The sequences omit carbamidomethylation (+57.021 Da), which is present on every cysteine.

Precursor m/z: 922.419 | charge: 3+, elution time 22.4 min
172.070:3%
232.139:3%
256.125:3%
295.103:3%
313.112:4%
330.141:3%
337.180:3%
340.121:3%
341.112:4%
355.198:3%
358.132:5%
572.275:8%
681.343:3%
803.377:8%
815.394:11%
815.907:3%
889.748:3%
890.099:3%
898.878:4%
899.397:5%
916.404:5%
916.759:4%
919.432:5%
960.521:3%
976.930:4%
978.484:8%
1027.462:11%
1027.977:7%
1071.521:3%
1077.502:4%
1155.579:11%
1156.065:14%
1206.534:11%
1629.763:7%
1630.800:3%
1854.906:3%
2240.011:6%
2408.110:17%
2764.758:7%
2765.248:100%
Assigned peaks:
ion	m/z
y2 +GR	232.139
y5 +QPD	572.275
y11	1206.534
y15	1629.763
y15²⁺	815.394
y16²⁺ +S[+79.9663]	898.878
y18²⁺ +GV	976.930
y19²⁺ +T	1027.462
y21 +SV	2240.011
y23 +PA	2408.110
b2 +GN	172.070
b4 +GE	358.132
y3-NH3	330.141
y18-H3PO4	1854.906
y19-H3PO4²⁺	978.484
y21-H3PO4²⁺	1071.521
y23-H3PO4²⁺	1155.579
b4-H2O	340.121
b4-NH3	341.112
precursor-H3PO4³⁺	889.748
precursor-H2O³⁺	916.404
internal-PAS	256.125
internal-PASV	355.198
Peptide matches:
1. GNGEPASVTGVS[+79.9663]PPTKPTSFSDQPDGR (good, 90%)

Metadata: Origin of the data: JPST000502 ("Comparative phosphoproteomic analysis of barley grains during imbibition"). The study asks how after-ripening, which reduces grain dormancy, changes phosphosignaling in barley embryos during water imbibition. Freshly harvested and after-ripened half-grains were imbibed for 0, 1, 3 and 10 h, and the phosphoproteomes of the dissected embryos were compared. Sample details: organism: Hordeum vulgare; strain: Golden Promise; material: embryo; extract: phosphopeptide enrichment (HAMMOC, titania). Proteins were subjected to digestion with trypsin. MS/MS acquired on TripleTOF 5600.